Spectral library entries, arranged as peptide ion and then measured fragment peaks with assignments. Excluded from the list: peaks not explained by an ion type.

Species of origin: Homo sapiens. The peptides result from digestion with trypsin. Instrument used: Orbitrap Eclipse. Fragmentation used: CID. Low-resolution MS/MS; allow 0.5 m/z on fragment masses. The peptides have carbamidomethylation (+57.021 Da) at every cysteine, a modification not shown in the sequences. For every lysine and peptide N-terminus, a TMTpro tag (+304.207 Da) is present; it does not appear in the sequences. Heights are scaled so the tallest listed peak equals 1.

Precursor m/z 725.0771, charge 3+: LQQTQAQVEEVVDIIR
601.51|1.00 <b8++>
780.10|0.70 <b11++>
829.63|0.65 <b12++>
1000.28|0.57 <b15++>
943.70|0.49 <b14++>
516.33|0.39 <y4>
972.56|0.39 <y8>
487.88|0.30 <b6++>
615.41|0.26 <y5>
887.25|0.21 <b13++>
973.54|0.20 <y8 iso1>
665.98|0.15 <b9++>
843.52|0.14 <y7>
903.53|0.11 <b5>
730.60|0.11 <b10++>
1071.62|0.11 <y9>
517.37|0.10 <y4 iso1>
616.36|0.10 <y5 iso1>
674.46|0.09 <b3>
1102.61|0.09 <b7>
600.54|0.08 <y10++>
714.41|0.08 <y6>
401.30|0.08 <y3>
288.28|0.08 <y2>
697.42|0.07 <y6-NH3>
635.83|0.07 <y11++>
546.33|0.07 <b2>
1072.57|0.06 <y9 iso1>
904.52|0.06 <b5 iso1>
844.47|0.06 <y7 iso1>
775.53|0.05 <b4>
1201.67|0.05 <b8>
1199.65|0.05 <y10>
418.37|0.04 <b1>
Estimated confidence: confident, 99%

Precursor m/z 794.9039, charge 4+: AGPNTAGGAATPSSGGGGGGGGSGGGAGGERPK
1002.64|1.00 <y22++>
587.40|0.34 <b11++>
668.74|0.25 <y22+++>
536.84|0.23 <b10++>
1173.69|0.14 <b11>
1052.93|0.14 <y23++>
954.06|0.12 <y21++>
702.30|0.11 <y23+++>
867.12|0.10 <y19++>
781.67|0.10 <y16++>
1079.71|0.09 <y24-H2O++ or b26++>
595.39|0.09 <y10++>
838.63|0.09 <y18++>
1088.83|0.09 <y24++>
1001.51|0.08 <b9>
910.39|0.06 <y20++>
1072.58|0.06 <b10>
724.55|0.06 <y14++>
810.06|0.05 <y17++>
638.88|0.05 <y11++>
1174.74|0.04 <b11 iso1>
451.32|0.04 <y1>
745.54|0.04 <b5>
Estimated confidence: confident, 99%

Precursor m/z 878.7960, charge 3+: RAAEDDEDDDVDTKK
492.89|1.00 <y3++>
599.99|0.84 <y5++>
657.51|0.76 <y6++>
715.05|0.66 <y7++>
847.47|0.62 <b5>
837.09|0.51 <y9++>
1650.73|0.51 <b12>
1206.54|0.47 <b8>
962.46|0.46 <b6>
1436.65|0.45 <b10>
1321.56|0.43 <b9>
718.92|0.38 <b10++>
894.63|0.33 <y10++>
1092.72|0.33 <b14++>
1651.70|0.32 <b12 iso1>
825.73|0.31 <b12++>
661.41|0.26 <b9++>
1437.59|0.25 <b10 iso1>
1322.57|0.24 <b9 iso1>
848.48|0.24 <b5 iso1>
1207.58|0.22 <b8 iso1>
550.43|0.22 <y4++>
603.91|0.21 <b8++>
963.51|0.20 <b6 iso1>
451.33|0.19 <y1>
984.65|0.17 <y3>
952.20|0.15 <y11++>
1087.79|0.15 <y14++>
732.46|0.14 <b4>
830.52|0.14 <b5-NH3>
768.48|0.13 <b11++>
772.61|0.13 <y8++>
1083.73|0.12 <b14-H2O++>
481.86|0.11 <b6++>
424.36|0.10 <b5++>
985.65|0.10 <y3 iso1>
1099.71|0.10 <y4>
1198.74|0.09 <y5>
Estimated confidence: confident, 99%